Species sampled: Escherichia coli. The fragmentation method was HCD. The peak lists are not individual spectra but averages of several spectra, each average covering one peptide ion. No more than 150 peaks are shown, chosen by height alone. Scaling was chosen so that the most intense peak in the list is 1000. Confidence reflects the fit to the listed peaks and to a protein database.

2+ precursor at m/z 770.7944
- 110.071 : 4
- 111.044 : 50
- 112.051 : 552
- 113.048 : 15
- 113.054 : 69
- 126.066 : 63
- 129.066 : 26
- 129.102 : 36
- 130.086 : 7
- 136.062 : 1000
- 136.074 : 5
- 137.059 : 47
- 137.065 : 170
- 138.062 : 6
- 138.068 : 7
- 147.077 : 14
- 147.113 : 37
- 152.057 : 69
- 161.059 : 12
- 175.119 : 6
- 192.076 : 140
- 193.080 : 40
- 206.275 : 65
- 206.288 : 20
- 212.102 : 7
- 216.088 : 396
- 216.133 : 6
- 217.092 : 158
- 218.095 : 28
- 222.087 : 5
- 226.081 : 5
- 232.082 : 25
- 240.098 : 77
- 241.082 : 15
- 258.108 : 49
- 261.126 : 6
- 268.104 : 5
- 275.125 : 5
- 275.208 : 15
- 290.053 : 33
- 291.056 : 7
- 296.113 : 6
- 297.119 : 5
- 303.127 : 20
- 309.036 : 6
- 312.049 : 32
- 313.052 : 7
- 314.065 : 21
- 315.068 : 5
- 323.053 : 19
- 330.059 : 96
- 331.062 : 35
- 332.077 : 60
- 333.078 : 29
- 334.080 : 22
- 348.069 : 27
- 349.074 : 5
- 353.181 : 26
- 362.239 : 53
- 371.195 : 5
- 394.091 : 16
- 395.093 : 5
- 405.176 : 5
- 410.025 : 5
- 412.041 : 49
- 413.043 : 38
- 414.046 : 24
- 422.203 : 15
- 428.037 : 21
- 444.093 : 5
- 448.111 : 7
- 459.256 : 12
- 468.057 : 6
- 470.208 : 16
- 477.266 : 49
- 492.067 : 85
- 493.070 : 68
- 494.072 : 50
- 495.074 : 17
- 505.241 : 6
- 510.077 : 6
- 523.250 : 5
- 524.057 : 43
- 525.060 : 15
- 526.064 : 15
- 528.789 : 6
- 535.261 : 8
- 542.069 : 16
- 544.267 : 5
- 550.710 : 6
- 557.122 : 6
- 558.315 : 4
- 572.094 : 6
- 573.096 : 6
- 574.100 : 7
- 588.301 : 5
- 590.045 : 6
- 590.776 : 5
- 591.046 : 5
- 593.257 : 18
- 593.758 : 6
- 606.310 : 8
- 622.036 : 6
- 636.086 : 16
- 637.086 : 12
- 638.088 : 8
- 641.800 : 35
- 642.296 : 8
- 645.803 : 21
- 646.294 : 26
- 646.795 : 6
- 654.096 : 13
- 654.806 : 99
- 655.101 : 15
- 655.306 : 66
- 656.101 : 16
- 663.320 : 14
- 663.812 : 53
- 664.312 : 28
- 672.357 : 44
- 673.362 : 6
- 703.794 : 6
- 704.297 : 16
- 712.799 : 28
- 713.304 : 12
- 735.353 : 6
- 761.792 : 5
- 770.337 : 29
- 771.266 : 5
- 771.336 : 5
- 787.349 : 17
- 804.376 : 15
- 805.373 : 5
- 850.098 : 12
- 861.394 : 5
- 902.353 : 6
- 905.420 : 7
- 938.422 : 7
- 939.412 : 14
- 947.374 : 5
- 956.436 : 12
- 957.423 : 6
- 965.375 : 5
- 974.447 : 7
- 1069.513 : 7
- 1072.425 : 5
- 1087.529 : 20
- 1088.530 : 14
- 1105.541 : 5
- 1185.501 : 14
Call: EQLS(ph)TS(ph)EEN(deam)SKK
Certainty: possible, 55%
Alternative assignments: EQLS(ph)T(ph)SEEN(deam)SKK (unlikely, 25%); EQLST(ph)S(ph)EEN(deam)SKK (unlikely, 10%)
Annotation under the best match:
| m/z | ion |
|---|---|
| 129.102 | y1-H2O |
| 130.086 | y1-NH3 |
| 147.113 | y1 |
| 240.098 | b2-H2O |
| 241.082 | b2-NH3 |
| 258.108 | b2 |
| 275.208 | y2 |
| 353.181 | b3-H2O |
| 362.239 | y3 |
| 371.195 | b3 |
| 459.256 | y4-H2O |
| 477.266 | y4 |
| 588.301 | y5-H2O |
| 593.257 | y10-H3PO4^2 |
| 593.758 | y10-H3PO4^2+i |
| 606.310 | y5 |
| 735.353 | y6 |
| 761.792 | prec-H2O^2 |
| 804.376 | y7-H3PO4 |
| 805.373 | y7-H3PO4+i |
| 902.353 | y7 |
| 905.420 | y8-H3PO4 |
| 1072.425 | y9-H3PO4 |
| 1185.501 | y10-H3PO4 |